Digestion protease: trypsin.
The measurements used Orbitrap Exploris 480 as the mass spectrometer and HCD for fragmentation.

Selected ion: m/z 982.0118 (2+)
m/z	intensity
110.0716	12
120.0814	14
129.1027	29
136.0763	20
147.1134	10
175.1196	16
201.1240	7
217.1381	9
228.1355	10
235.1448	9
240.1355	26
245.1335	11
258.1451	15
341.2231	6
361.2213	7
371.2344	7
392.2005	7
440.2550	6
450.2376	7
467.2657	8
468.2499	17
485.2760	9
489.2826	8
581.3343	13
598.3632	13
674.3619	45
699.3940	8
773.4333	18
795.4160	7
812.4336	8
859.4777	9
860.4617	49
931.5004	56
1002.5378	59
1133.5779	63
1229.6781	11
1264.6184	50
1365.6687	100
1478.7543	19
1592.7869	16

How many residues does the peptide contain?
Length: 19 residues.

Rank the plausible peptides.
GSLLNITMMAASVGQQSVR, probability 99%

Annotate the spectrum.
y1 (175.1196), internal SL (201.1240), internal LN (228.1355), b3-H2O (240.1355), b3 (258.1451), internal LLN (341.2231), y3 (361.2213), b4 (371.2344), b5-H2O (467.2657), b5-NH3 (468.2499), b5 (485.2760), y4 (489.2826), b6-NH3 (581.3343), b6 (598.3632), y6 (674.3619), y7 (773.4333), b8-H2O (812.4336), y8 (860.4617), y9 (931.5004), y10 (1002.5378), y11 (1133.5779), y12 (1264.6184), y13 (1365.6687), y14 (1478.7543), y15 (1592.7869)

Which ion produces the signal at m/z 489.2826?
m/z 489.2826 is assigned as y4, that is, the last 4 residues (QSVR), charge 1+.

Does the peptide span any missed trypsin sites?
Missed sites: 0.

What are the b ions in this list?
b3, b4, b5 and b6.